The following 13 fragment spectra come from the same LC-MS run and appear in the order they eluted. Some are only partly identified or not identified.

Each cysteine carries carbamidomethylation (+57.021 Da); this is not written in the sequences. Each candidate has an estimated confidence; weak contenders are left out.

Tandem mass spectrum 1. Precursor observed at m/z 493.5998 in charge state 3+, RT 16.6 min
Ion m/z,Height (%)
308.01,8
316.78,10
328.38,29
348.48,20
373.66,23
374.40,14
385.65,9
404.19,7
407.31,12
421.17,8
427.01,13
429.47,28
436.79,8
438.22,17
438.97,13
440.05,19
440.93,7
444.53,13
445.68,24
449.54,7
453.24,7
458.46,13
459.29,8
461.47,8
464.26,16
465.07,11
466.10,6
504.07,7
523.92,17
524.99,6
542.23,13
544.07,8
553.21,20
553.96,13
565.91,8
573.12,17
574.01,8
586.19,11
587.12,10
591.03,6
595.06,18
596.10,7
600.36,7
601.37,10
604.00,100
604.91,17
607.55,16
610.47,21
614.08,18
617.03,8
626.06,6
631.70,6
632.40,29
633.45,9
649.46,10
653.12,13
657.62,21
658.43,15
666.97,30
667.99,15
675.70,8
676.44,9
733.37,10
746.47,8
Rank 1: SGKTTEENPKFIK, probability 99%
Backbone bonds with an ion: 8 of 12
Residues whose order the peaks leave open: S1-K3, T5-E6, P9-K10
Marked peaks:
* 373.66 = y6++
* 407.31 = y3
* 438.22 = y7++
* 553.21 = y9++
* 604.00 = y10++
* 610.47 = b11++
* 632.40 = y5
* 633.45 = y5 M+1
* 666.97 = b12++
* 733.37 = b7
* 746.47 = y6

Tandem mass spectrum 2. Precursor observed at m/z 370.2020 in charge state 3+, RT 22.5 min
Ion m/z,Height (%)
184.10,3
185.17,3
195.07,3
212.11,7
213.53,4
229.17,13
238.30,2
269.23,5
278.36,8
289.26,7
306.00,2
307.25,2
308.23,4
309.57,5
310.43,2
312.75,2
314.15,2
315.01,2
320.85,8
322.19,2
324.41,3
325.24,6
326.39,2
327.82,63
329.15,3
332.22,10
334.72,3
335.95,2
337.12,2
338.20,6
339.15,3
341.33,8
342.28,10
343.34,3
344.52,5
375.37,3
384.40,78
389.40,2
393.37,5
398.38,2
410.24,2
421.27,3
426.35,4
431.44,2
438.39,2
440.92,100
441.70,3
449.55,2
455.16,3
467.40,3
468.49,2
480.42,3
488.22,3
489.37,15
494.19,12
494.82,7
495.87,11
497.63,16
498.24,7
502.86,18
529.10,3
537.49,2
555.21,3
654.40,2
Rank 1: NNLLVEHGGR, probability 99%
Backbone bonds with an ion: 7 of 9
Residues whose order the peaks leave open: G8-R10
Marked peaks:
* 229.17 = b2
* 278.36 = y5++
* 289.26 = y3
* 327.82 = y6++
* 332.22 = y9+++
* 342.28 = b3 or b6++
* 384.40 = y7++
* 426.35 = y4
* 440.92 = y8++
* 497.63 = y9++

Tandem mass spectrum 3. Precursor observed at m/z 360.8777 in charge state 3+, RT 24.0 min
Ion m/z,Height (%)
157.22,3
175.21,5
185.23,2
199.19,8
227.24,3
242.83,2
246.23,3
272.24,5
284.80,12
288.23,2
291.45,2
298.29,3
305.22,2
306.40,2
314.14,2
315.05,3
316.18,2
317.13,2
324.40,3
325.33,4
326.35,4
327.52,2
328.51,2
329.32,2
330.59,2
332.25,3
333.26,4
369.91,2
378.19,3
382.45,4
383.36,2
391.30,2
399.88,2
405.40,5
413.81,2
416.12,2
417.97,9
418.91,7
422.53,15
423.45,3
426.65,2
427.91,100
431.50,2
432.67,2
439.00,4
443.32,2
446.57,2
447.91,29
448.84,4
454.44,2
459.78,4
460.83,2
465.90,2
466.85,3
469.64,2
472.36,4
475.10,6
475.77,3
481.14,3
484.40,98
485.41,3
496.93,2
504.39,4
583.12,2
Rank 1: LLRPEEAPR, probability 99%
Backbone bonds with an ion: 5 of 8
Residues whose order the peaks leave open: R3-E5, E6-A7
Marked peaks:
* 175.21 = y1
* 199.19 = a2
* 227.24 = b2
* 272.24 = y2
* 427.91 = y7++
* 472.36 = y4
* 484.40 = y8++

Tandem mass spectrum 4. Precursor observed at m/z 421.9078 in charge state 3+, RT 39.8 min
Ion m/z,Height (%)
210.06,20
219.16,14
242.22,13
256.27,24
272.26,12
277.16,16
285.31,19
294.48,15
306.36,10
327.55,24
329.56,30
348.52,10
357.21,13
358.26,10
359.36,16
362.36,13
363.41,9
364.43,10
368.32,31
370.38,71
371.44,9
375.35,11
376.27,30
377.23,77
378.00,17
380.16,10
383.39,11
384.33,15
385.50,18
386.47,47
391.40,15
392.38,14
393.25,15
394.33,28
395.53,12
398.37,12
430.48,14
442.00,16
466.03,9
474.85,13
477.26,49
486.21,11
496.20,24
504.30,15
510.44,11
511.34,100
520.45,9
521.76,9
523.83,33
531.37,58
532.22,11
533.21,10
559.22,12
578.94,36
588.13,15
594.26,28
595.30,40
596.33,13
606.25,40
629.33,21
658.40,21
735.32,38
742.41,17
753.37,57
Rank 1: RQILFETTQK, probability 99%
Backbone bonds with an ion: 5 of 9
Residues whose order the peaks leave open: R1-L4, T8-Q9
Marked peaks:
* 256.27 = b4++
* 370.38 = a3
* 376.27 = y3
* 377.23 = y6++
* 394.33 = b6++
* 477.26 = y4
* 511.34 = b4
* 559.22 = b9++
* 606.25 = y5
* 658.40 = b5
* 753.37 = y6

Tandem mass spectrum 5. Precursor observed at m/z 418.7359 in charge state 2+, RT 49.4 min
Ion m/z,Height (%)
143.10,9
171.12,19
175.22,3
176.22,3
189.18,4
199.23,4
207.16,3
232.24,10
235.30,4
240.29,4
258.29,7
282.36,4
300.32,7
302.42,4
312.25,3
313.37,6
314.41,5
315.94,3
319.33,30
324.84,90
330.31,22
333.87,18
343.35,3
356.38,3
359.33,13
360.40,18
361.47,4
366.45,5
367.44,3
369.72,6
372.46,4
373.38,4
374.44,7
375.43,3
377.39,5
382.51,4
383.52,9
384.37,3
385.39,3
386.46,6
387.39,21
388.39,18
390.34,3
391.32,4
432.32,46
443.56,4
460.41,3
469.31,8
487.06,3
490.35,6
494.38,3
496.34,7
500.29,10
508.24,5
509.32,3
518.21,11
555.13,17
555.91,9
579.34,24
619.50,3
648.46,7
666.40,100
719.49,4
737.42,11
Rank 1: VASFLSGR, probability 99%
Backbone bonds with an ion: 7 of 7
Residues whose order the peaks leave open: none
Marked peaks:
* 143.10 = a2
* 171.12 = b2
* 175.22 = y1
* 232.24 = y2
* 258.29 = b3
* 319.33 = y3
* 324.84 = y6-H2O++
* 333.87 = y6++
* 360.40 = y7-H2O++
* 432.32 = y4
* 490.35 = a5
* 500.29 = b5-H2O
* 518.21 = b5
* 579.34 = y5
* 648.46 = y6-H2O
* 666.40 = y6
* 719.49 = y7-H2O
* 737.42 = y7

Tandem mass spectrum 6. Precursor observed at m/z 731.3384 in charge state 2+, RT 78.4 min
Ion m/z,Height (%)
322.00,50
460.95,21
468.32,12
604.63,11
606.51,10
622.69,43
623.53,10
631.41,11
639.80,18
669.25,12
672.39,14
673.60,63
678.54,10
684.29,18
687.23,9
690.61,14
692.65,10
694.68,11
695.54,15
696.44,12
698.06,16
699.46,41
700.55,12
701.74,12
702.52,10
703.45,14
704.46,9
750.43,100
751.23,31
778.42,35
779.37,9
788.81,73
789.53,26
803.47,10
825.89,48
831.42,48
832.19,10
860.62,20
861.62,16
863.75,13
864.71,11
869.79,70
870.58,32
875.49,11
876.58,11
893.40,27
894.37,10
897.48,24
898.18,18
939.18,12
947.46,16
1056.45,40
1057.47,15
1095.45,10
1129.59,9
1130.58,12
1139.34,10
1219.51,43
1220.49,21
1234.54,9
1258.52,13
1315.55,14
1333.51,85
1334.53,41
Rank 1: KNYYDFYTYGK, probability 99%
Backbone bonds with an ion: 10 of 10
Residues whose order the peaks leave open: none
Marked peaks:
* 468.32 = y4
* 631.41 = y5
* 684.29 = b5
* 778.42 = y6
* 779.37 = y6 M+1
* 831.42 = b6
* 893.40 = y7
* 894.37 = y7 M+1
* 1056.45 = y8
* 1057.47 = y8 M+1
* 1095.45 = b8
* 1219.51 = y9
* 1220.49 = y9 M+1
* 1258.52 = b9
* 1315.55 = b10
* 1333.51 = y10
* 1334.53 = y10 M+1

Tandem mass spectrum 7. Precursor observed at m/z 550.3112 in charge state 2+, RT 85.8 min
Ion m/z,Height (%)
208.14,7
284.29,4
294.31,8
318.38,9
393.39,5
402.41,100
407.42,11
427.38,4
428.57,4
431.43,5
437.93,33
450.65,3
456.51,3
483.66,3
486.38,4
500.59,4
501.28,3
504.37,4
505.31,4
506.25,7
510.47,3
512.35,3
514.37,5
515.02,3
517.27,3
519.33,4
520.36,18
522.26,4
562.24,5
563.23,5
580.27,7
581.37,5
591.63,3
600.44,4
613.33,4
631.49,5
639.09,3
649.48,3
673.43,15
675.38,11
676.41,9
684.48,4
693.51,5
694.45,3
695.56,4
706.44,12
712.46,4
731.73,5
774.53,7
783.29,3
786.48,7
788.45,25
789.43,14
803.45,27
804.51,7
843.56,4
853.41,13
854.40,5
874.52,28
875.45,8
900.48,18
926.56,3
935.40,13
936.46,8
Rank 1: QPAPGELLFK, probability 99%
Backbone bonds with an ion: 7 of 9
Residues whose order the peaks leave open: Q1-P2, F9-K10
Marked peaks:
* 208.14 = b2-H2O
* 294.31 = y2
* 402.41 = y7++
* 407.42 = y3
* 437.93 = y8++
* 520.36 = y4
* 562.24 = b6-H2O
* 580.27 = b6
* 631.49 = y5-H2O
* 649.48 = y5
* 675.38 = b7-H2O
* 693.51 = b7
* 706.44 = y6
* 786.48 = y7-NH3
* 788.45 = b8-H2O
* 803.45 = y7
* 804.51 = y7 M+1
* 874.52 = y8
* 875.45 = y8 M+1

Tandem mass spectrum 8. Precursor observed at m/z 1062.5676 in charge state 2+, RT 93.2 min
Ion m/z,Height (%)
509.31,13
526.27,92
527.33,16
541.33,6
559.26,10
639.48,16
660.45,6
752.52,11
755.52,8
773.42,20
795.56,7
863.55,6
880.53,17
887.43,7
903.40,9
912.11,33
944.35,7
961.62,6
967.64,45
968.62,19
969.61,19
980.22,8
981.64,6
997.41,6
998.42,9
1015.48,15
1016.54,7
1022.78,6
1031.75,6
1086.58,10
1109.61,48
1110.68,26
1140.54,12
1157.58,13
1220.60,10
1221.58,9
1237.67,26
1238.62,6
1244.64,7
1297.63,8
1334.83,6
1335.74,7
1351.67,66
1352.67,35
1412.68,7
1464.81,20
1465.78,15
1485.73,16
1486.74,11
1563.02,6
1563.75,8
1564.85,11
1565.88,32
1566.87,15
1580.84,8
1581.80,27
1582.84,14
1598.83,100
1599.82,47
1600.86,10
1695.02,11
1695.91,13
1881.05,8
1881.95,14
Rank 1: SVDKETLNQAASQLLPNAPK, probability 99%
Backbone bonds with an ion: 15 of 19
Residues whose order the peaks leave open: S1-D3, N17-A18, P19-K20
Marked peaks:
* 509.31 = y5-NH3
* 526.27 = y5
* 527.33 = y5 M+1
* 541.33 = b5-H2O
* 559.26 = b5
* 639.48 = y6
* 660.45 = b6
* 752.52 = y7
* 755.52 = b7-H2O
* 773.42 = b7
* 863.55 = y8-NH3
* 880.53 = y8
* 887.43 = b8
* 912.11 = y17++
* 967.64 = y9
* 968.62 = y9 M+1
* 997.41 = b9-H2O
* 998.42 = b9-NH3
* 1015.48 = b9
* 1016.54 = b9 M+1
* 1086.58 = b10
* 1109.61 = y11
* 1110.68 = y11 M+1
* 1140.54 = b11-NH3
* 1157.58 = b11
* 1220.60 = y12-NH3
* 1221.58 = y12-NH3 M+1
* 1237.67 = y12
* 1238.62 = y12 M+1
* 1244.64 = b12
* 1334.83 = y13-NH3
* 1351.67 = y13
* 1352.67 = y13 M+1
* 1464.81 = y14
* 1465.78 = y14 M+1
* 1485.73 = b14
* 1486.74 = b14 M+1
* 1565.88 = y15
* 1566.87 = y15 M+1
* 1580.84 = b15-H2O
* 1581.80 = b15-NH3
* 1582.84 = b15-NH3 M+1
* 1598.83 = b15
* 1599.82 = b15 M+1
* 1695.02 = y16
* 1695.91 = b16
* 1881.05 = b18

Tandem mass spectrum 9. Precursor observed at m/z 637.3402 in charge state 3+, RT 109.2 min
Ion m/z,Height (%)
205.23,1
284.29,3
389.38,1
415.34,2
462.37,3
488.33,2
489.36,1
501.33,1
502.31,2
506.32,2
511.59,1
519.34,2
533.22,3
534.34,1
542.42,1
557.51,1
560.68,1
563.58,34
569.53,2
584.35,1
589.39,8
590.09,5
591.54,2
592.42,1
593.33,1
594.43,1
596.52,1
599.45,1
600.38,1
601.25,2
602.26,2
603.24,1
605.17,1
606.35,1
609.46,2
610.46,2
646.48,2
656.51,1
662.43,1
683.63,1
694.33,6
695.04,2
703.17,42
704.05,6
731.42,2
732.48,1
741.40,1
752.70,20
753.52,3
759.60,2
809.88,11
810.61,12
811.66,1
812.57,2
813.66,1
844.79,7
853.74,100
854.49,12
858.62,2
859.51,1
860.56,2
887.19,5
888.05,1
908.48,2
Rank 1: GFSDVQVGVIVFEETKR, probability 99%
Backbone bonds with an ion: 6 of 16
Residues whose order the peaks leave open: G1-F2, Q6-V7, G8-E13, E14-R17
Marked peaks:
* 488.33 = b5-H2O
* 506.32 = b5
* 533.22 = y4
* 534.34 = y4 M+1
* 563.58 = y15-H2O+++
* 569.53 = y15+++
* 589.39 = y10++
* 703.17 = y12++
* 752.70 = y13++
* 809.88 = y14++
* 853.74 = y15++

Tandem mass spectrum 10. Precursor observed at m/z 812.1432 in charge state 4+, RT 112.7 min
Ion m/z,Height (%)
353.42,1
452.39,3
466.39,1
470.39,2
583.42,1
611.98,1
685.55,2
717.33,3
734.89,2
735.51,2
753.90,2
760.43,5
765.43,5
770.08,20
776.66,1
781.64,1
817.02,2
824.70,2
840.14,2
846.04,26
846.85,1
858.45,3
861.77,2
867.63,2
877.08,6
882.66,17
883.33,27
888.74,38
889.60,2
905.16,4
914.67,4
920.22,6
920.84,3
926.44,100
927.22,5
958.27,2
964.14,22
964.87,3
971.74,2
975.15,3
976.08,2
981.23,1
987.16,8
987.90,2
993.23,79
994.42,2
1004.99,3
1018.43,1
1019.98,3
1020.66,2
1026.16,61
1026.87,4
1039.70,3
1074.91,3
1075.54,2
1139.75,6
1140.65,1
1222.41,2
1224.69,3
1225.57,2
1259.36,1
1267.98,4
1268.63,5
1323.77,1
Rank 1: AVVSLLQSGIEAEHEVDVFGM(+15.99)CPTHTSTSK, probability 99%
Backbone bonds with an ion: 14 of 29
Residues whose order the peaks leave open: A1-V2, G9-I10, H14-D17, V18-F19, G20-C22, P23-K30
Marked peaks:
* 470.39 = b5
* 734.89 = y13++
* 846.04 = y23+++
* 858.45 = y8
* 882.66 = y24-H2O+++
* 888.74 = y24+++
* 926.44 = y25+++
* 964.14 = y26+++
* 975.15 = y17++
* 993.23 = y27+++
* 1026.16 = y28+++
* 1039.70 = y18++
* 1074.91 = y19++
* 1139.75 = y20++
* 1222.41 = y11
* 1224.69 = y22++
* 1267.98 = y23++

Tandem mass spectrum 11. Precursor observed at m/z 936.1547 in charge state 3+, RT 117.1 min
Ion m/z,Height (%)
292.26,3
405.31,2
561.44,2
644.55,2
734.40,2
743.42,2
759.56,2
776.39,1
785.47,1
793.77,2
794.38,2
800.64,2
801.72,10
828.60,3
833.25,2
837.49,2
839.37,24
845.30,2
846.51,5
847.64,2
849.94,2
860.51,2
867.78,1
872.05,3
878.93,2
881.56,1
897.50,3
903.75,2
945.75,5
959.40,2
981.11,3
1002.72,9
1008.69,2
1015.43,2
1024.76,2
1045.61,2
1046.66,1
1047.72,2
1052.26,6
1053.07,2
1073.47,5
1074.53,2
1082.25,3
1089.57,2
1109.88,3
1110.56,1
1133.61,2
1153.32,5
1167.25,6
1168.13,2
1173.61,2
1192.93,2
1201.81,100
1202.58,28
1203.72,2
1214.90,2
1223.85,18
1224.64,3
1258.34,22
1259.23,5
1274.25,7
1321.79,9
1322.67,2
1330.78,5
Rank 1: not identified

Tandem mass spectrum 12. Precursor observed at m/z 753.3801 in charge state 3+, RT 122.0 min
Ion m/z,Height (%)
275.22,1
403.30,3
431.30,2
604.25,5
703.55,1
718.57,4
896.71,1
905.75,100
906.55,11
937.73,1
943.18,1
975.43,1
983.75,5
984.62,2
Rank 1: EYGVPDIDVFQTVDLYEKK, probability 60%
Marked peaks:
* 604.25 = y15+++
* 905.75 = y15++

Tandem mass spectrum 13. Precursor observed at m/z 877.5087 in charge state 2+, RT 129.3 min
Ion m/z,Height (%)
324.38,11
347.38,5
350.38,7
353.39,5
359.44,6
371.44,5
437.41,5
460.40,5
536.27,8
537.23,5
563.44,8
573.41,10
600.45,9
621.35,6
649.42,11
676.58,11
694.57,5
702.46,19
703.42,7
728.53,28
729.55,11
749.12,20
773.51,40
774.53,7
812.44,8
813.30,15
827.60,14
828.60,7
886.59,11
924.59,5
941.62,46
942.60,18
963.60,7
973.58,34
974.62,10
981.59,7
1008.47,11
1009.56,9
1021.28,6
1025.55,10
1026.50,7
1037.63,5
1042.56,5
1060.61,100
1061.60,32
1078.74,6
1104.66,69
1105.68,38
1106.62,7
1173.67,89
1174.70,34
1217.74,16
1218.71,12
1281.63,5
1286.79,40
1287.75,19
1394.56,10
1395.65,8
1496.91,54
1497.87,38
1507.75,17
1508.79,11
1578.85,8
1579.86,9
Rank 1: EKPIIISSIAELLGDR, probability 99%
Backbone bonds with an ion: 13 of 15
Residues whose order the peaks leave open: P3-I4, G14-D15
Marked peaks:
* 347.38 = y3
* 460.40 = y4
* 563.44 = b5-H2O
* 573.41 = y5
* 676.58 = b6-H2O
* 694.57 = b6
* 702.46 = y6
* 703.42 = y6 M+1
* 749.12 = y14++
* 773.51 = y7
* 774.53 = y7 M+1
* 813.30 = y15++
* 886.59 = y8
* 963.60 = b9-H2O
* 973.58 = y9
* 974.62 = y9 M+1
* 981.59 = b9
* 1042.56 = y10-H2O
* 1060.61 = y10
* 1061.60 = y10 M+1
* 1173.67 = y11
* 1174.70 = y11 M+1
* 1286.79 = y12
* 1287.75 = y12 M+1
* 1496.91 = y14
* 1497.87 = y14 M+1
* 1579.86 = b15

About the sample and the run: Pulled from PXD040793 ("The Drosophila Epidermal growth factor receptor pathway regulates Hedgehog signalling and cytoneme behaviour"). The origin of the sample is Drosophila melanogaster. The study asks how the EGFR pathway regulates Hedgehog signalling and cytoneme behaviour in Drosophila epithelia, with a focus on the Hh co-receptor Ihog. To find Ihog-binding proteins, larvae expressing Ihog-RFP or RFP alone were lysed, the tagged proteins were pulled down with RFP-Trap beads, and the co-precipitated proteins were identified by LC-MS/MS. Conditions of this sample: material: whole larvae; genotype: act-Gal4, Gal80ts > UAS-Ihog-RFP; treatment: RFP-Trap pull-down of Ihog-RFP; time: 18 h transgene expression; extract: RFP-Trap immunoprecipitate. The peptides result from digestion with trypsin. For these measurements the instrument was LTQ Orbitrap Velos and fragmentation was done by CID. Fragment tolerance: 0.5 m/z.